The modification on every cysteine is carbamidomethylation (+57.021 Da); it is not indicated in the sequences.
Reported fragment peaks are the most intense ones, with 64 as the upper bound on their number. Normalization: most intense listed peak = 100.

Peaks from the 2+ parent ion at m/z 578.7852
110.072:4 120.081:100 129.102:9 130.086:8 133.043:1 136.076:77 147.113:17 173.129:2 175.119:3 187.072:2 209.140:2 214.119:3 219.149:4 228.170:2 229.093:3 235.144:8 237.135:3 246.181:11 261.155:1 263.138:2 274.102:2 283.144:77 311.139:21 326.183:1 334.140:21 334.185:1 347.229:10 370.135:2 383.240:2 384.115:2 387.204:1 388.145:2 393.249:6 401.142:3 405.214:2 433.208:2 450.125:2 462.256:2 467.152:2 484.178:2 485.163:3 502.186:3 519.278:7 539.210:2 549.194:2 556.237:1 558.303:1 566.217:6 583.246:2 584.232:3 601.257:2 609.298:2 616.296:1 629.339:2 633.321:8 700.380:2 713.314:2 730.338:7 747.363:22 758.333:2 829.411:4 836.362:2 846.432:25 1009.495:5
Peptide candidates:
  FYVNNGDTVK: 99%
Mods: none | Chemical formula: C52H77N13O17 | Theoretical neutral mass: 1155.5560 Da | Intensity explained: 80%
Ions assigned: y_1 147.113 | y_2 246.181 | y_3 347.229 | y_4 462.256 | y_5 519.278 | y_6 633.321 | y_7 747.363 | y_8 846.432 | y_9 1009.495 | b_2 311.139 | y_1-H2O 129.102 | y_1-NH3 130.086 | y_2-H2O 228.170 | y_6-NH3 616.296 | y_7-NH3 730.338 | y_8-NH3 829.411 | a_2 283.144 | internal-VN 214.119 | internal-NN 229.093 | internal-YV-CO 235.144 | internal-YV 263.138 | internal-GDT 274.102 | internal-NGDT 388.145 | internal-NNGD 401.142 | immonium F 120.081 | immonium Y 136.076

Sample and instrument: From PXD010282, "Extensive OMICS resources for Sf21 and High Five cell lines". The study's record names Spodoptera frugiperda and Trichoplusia ni. The sample: strain: Sf21; material: cells; extract: tryptic peptides, high pH reversed-phase prefractionated; method: MaxQuant Andromeda peak list, HCD FTMS. Digestion: trypsin. Multiply charged fragments may be listed at their singly charged m/z, since the data were charge-deconvoluted.